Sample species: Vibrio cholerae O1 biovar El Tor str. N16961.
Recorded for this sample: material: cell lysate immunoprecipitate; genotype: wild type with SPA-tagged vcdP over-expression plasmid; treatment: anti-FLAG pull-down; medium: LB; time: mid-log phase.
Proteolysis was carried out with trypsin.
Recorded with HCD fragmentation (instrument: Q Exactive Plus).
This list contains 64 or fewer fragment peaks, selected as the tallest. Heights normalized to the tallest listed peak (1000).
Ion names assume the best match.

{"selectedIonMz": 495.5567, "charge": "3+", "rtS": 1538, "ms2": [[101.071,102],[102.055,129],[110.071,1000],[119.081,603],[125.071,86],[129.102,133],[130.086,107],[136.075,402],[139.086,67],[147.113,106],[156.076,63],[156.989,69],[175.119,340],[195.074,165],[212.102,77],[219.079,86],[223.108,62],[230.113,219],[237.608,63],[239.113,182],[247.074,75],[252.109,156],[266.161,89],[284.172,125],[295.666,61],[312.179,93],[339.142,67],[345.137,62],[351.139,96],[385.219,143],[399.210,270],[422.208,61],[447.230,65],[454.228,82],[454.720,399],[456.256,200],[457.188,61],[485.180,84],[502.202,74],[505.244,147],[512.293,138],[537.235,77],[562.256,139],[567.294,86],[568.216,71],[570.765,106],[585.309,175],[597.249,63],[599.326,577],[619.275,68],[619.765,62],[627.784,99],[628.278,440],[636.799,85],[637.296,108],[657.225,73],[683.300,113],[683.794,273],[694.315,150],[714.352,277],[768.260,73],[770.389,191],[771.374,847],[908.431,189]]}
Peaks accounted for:
175.119 → y1
312.179 → y2
399.210 → y3
512.293 → y4
599.326 → y5
714.352 → y6
771.374 → y7
908.431 → y8
454.720 → y8(2+)
505.244 → y9(2+)
570.765 → y10(2+)
628.278 → y11(2+)
230.113 → b2
345.137 → b3
562.256 → y10-NH3(2+)
619.275 → y11-H2O(2+)
619.765 → y11-NH3(2+)
683.300 → y12-H2O(2+)
683.794 → y12-NH3(2+)
212.102 → b2-H2O
219.079 → int(DM-CO)
239.113 → int(TH)
247.074 → int(DM)
485.180 → int(DMTH)
101.071 → imm(Q)
110.071 → imm(H)
Ranked matches:
1) TQDMTHGN(deam)SLSHR (confidence 99%)
Calculated mass: 1483.6474 Da
Precursor error: +0.6 ppm
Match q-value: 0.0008
Measured neutral mass: 1483.648 Da
Order taken from the database: T1-Q2